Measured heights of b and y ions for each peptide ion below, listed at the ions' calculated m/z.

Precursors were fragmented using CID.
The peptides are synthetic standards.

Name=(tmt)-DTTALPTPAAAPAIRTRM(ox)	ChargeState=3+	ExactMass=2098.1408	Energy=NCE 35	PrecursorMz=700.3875
345.197:11 b_1+ / 618.330:44 b_4+ / 636.348:33 y_12++ / 684.874:33 y_13++ / 731.414:100 b_5+
827.459:11 y_16++ / 860.477:11 y_7+ / 877.983:33 y_17++ / 929.514:44 b_7+
END

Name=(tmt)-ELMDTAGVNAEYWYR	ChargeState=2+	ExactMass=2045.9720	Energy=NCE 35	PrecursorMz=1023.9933
338.182:1 y_2+ / 359.213:17 b_1+ / 472.297:18 b_2+ / 524.262:4 y_3+ / 603.337:14 b_3+
687.325:31 y_4+ / 718.364:97 b_4+ / 816.367:6 y_5+ / 819.412:16 b_5+ / 887.405:8 y_6+
890.449:24 b_6+ / 947.471:21 b_7+ / 1001.448:25 y_7+ / 1046.539:18 b_8+ / 1100.516:7 y_8+
1157.537:34 y_9+ / 1160.582:9 b_9+ / 1228.575:20 y_10+ / 1231.619:8 b_10+ / 1329.622:100 y_11+
1360.662:22 b_11+ / 1444.649:21 y_12+ / 1523.725:11 b_12+ / 1575.690:17 y_13+ / 1688.774:15 y_14+
1709.804:4 b_13+ / 1872.868:5 b_14+
END

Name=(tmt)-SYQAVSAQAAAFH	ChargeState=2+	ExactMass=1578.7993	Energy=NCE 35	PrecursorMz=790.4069
303.145:31 y_2+ / 317.202:4 b_1+ / 358.180:2 y_7++ / 374.182:19 y_3+ / 445.219:15 y_4+
480.266:6 b_2+ / 516.257:15 y_5+ / 608.324:19 b_3+ / 644.315:2 y_6+ / 679.361:38 b_4+
715.352:6 y_7+ / 778.430:79 b_5+ / 802.384:15 y_8+ / 865.462:29 b_6+ / 901.453:8 y_9+
936.499:29 b_7+ / 972.490:8 y_10+ / 1064.557:38 b_8+ / 1135.594:40 b_9+ / 1206.632:56 b_10+
1263.612:4 y_12+ / 1277.669:100 b_11+ / 1424.737:96 b_12+
END

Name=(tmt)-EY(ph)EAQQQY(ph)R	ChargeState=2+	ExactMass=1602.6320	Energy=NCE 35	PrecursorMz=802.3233
337.637:4 y_4++ / 359.213:35 b_1+ / 418.149:19 y_2+ / 501.706:1 y_7++ / 546.207:26 y_3+
602.242:29 b_2+ / 623.221:5 y_8++ / 674.266:10 y_4+ / 731.285:100 b_3+ / 873.361:59 y_6+
930.381:74 b_5+ / 1002.404:10 y_7+ / 1058.439:38 b_6+ / 1186.498:20 b_7+ / 1245.434:17 y_8+
1429.528:20 b_8+
END

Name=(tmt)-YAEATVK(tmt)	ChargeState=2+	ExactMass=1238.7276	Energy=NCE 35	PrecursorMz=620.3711
324.218:2 y_4++ / 376.276:93 y_1+ / 388.739:2 y_5++ / 393.234:61 b_1+ / 424.258:2 y_6++
464.271:45 b_2+ / 475.344:31 y_2+ / 576.392:57 y_3+ / 593.313:100 b_3+ / 647.429:73 y_4+
664.350:49 b_4+ / 765.398:41 b_5+ / 776.472:43 y_5+ / 847.509:91 y_6+ / 864.466:39 b_6+
END

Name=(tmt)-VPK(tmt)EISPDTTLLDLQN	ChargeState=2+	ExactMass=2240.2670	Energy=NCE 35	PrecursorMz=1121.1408
329.239:2 b_1+ / 489.230:15 y_4+ / 602.314:6 y_5+ / 662.897:25 b_8++ / 713.421:3 b_9++
715.398:2 y_6+ / 763.945:9 b_10++ / 783.549:5 b_3+ / 816.446:2 y_7+ / 820.487:22 b_11++
877.029:25 b_12++ / 908.499:3 y_14++ / 912.592:7 b_4+ / 917.494:2 y_8+ / 934.543:100 b_13++
957.025:4 y_15++ / 991.085:28 b_14++ / 1025.676:13 b_5+ / 1032.521:5 y_9+ / 1055.114:40 b_15++
1216.606:1 y_11+ / 1324.788:10 b_8+ / 1425.835:2 b_9+ / 1526.883:3 b_10+ / 1639.967:4 b_11+
1753.051:3 b_12+ / 1913.043:3 y_15+ / 1981.162:1 b_14+
END

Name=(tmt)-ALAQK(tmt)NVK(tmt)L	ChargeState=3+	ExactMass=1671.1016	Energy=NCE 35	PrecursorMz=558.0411
301.207:59 b_1+ / 414.291:53 b_2+ / 485.328:78 b_3+ / 489.360:75 y_2+ / 530.368:50 y_5++
542.848:81 b_6++ / 588.428:28 y_3+ / 592.382:94 b_7++ / 594.397:53 y_6++ / 613.387:25 b_4+
629.916:94 y_7++ / 686.458:100 y_8++ / 702.471:81 y_4+ / 970.645:3 b_5+ / 1059.729:3 y_5+
1084.688:3 b_6+ / 1183.756:6 b_7+
END

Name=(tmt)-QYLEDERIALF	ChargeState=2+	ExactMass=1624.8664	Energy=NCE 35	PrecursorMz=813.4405
358.229:8 b_1+ / 521.292:7 b_2+ / 582.298:11 b_7++ / 619.393:10 y_5+ / 634.376:7 b_3+
638.840:4 b_8++ / 674.359:17 b_9++ / 730.901:39 b_10++ / 748.435:100 y_6+ / 763.419:12 b_4+
863.462:6 y_7+ / 878.446:99 b_5+ / 992.505:4 y_8+ / 1007.488:7 b_6+ / 1105.589:6 y_9+
1268.652:11 y_10+
END

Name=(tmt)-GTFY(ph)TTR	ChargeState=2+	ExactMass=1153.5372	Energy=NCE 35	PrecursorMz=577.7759
175.119:48 y_1+ / 276.167:16 y_2+ / 287.192:20 b_1+ / 310.626:5 y_4++ / 377.214:35 y_3+
384.160:2 y_5++ / 388.239:24 b_2+ / 434.684:3 y_6++ / 535.308:38 b_3+ / 620.244:13 y_4+
767.312:33 y_5+ / 778.337:63 b_4+ / 868.360:28 y_6+ / 879.385:36 b_5+ / 980.433:100 b_6+
END

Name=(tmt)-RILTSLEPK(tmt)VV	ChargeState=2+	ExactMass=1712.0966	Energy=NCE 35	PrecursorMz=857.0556
386.271:16 b_1+ / 457.305:2 b_6++ / 499.355:2 b_2+ / 521.827:1 b_7++ / 570.353:2 b_8++
574.413:4 y_3+ / 612.439:3 b_3+ / 671.465:100 y_4+ / 713.487:2 b_4+ / 748.982:87 b_9++
798.516:40 b_10++ / 800.508:14 y_5+ / 913.592:14 y_6+ / 1000.624:9 y_7+ / 1042.646:83 b_7+
1101.672:9 y_8+ / 1139.699:2 b_8+ / 1214.756:7 y_9+ / 1327.840:11 y_10+
END

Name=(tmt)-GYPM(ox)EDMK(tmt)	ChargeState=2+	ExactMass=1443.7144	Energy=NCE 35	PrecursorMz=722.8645
287.192:13 b_1+ / 376.276:7 y_1+ / 450.255:47 b_2+ / 507.316:100 y_2+ / 622.343:13 y_3+
938.413:47 b_6+ / 995.474:27 y_6+
END

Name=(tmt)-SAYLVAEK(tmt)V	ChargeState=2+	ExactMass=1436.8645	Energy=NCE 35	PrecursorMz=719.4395
317.202:15 b_1+ / 387.750:2 y_5++ / 388.239:23 b_2+ / 444.292:15 y_6++ / 475.344:51 y_2+
551.303:52 b_3+ / 604.387:24 y_3+ / 660.900:100 b_8++ / 664.387:66 b_4+ / 675.424:71 y_4+
763.455:52 b_5+ / 774.492:53 y_5+ / 834.492:24 b_6+ / 887.576:37 y_6+ / 963.535:35 b_7+
1050.640:27 y_7+ / 1121.677:14 y_8+
END

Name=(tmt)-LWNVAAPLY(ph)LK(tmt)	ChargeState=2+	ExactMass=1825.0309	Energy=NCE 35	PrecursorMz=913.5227
343.254:12 b_1+ / 376.276:27 y_1+ / 471.767:2 y_5++ / 489.360:10 y_2+ / 507.285:2 y_6++
529.334:10 b_2+ / 592.338:1 y_8++ / 643.377:25 b_3+ / 732.389:9 y_3+ / 742.445:40 b_4+
813.482:58 b_5+ / 845.474:16 y_4+ / 884.519:100 b_6+ / 942.526:77 y_5+ / 981.572:2 b_7+
1013.563:34 y_6+ / 1084.600:35 y_7+ / 1094.656:5 b_8+ / 1183.669:10 y_8+ / 1297.712:11 y_9+
1337.686:4 b_9+ / 1450.770:11 b_10+ / 1483.791:8 y_10+
END

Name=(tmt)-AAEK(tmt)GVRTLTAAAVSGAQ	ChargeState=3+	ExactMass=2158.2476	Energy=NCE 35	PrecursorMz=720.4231
218.114:1 y_2+ / 275.135:1 y_3+ / 301.207:1 b_1+ / 362.167:5 y_4+ / 461.235:1 y_5+
501.287:2 b_3+ / 532.273:1 y_6+ / 585.872:2 b_7++ / 622.852:12 y_13++ / 636.395:3 b_8++
651.362:2 y_14++ / 674.347:1 y_8+ / 692.937:11 b_9++ / 743.461:5 b_10++ / 778.980:9 b_11++
814.498:27 b_12++ / 829.991:2 y_15++ / 850.017:77 b_13++ / 858.545:2 b_4+ / 899.551:88 b_14++
930.031:1 y_17++ / 943.067:37 b_15++ / 971.578:40 b_16++ / 1007.096:100 b_17++
END